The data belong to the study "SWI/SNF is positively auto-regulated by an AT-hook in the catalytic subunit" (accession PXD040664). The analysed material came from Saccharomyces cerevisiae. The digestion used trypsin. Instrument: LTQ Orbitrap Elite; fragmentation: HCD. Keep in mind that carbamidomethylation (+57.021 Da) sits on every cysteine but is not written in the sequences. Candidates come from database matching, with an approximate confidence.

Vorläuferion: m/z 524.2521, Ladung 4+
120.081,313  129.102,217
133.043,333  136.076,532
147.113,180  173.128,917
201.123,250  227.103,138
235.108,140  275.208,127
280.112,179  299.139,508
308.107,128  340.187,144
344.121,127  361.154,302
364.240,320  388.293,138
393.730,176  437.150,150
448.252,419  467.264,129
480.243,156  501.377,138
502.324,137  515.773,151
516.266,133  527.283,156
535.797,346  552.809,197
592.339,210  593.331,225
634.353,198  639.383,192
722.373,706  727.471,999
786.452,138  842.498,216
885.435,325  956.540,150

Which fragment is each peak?
y(6) = 727.471 | a(2) = 173.128 | y(9)^2+ = 535.797 | imm C(cam) = 133.043 | y(6)^2+ = 364.240 | imm F = 120.081 | b(3) = 361.154 | b(2) = 201.123 | y(1)-H2O = 129.102 | y(7) = 842.498 | y(10)^2+ = 592.339 | y(1) = 147.113 | internal CF-CO = 280.112 | y(9)-NH3^2+ = 527.283 | internal CFE = 437.150 | y(8) = 956.540 | internal PEI = 340.187 | y(3) = 388.293 | y(4) = 501.377 | internal PE = 227.103 | internal CF = 308.107 | internal NND = 344.121 | y(2) = 275.208

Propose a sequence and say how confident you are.
* SICFENCLNNDPEILKK (confidence 99%)